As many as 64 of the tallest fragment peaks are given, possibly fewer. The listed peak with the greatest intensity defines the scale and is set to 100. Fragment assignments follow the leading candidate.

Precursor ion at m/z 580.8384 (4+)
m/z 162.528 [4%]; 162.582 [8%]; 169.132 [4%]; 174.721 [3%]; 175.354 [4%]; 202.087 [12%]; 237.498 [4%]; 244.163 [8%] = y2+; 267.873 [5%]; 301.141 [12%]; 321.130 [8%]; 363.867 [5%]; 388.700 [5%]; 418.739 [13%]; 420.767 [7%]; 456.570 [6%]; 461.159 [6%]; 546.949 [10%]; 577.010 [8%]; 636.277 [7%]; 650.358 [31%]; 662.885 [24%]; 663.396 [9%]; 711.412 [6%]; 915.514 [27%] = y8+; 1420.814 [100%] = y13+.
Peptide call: ADIPVPPPLPPPTLPKPSVYPK [0.60]

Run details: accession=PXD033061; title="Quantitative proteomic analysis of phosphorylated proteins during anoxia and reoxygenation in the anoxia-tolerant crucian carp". The sample was taken from Carassius carassius. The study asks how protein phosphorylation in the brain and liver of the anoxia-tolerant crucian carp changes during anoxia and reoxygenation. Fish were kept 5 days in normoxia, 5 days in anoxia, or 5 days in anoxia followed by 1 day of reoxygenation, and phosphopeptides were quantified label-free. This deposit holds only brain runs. Sample details: material: brain; extract: phosphopeptides (TiO2 enrichment). The digesting enzyme was trypsin. What were the spectra measured on? Q Exactive.